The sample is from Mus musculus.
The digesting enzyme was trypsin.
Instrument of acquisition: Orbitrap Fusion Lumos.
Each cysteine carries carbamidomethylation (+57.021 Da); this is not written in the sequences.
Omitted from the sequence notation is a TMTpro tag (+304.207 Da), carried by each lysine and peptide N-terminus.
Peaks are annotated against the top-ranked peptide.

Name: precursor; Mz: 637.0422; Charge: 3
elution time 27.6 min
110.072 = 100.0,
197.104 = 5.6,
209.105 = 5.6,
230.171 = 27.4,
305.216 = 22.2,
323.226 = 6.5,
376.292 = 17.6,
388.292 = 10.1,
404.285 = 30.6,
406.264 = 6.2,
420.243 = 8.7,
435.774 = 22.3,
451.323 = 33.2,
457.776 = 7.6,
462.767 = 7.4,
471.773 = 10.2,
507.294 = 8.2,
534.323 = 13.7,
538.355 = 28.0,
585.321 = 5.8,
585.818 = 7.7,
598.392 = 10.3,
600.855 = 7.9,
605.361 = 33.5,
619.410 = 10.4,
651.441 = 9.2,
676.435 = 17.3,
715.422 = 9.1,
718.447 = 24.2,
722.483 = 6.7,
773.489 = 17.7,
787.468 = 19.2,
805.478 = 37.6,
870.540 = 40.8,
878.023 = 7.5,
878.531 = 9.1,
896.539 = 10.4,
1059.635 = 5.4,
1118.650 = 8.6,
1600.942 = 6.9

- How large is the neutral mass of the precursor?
  1908.105 Da [(m/z − 1.00728) × 3].

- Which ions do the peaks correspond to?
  {"Imm-H": 110.072, "int HA": 209.105, "intact tag": 305.216, "b1": 406.264, "y1": 451.323, "b6-18(2+)": 462.767, "b6(2+)": 471.773, "b7(2+)": 507.294, "b2": 534.323, "y2": 538.355, "b9-18(2+)": 585.321, "b9-18(2+) iso1": 585.818, "b3": 605.361, "y3": 651.441, "b4": 718.447, "y4": 722.483, "b5-18": 787.468, "b5": 805.478, "y6-18": 878.531, "y6": 896.539}

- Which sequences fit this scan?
  TQALSHASSAISK - 0.99

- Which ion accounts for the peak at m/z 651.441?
  Peak at m/z 651.441, assigned y3: the last 3 residues (ISK), charge 1+.

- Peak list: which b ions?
  b1, b2, b3, b4, b5, b6 and b7.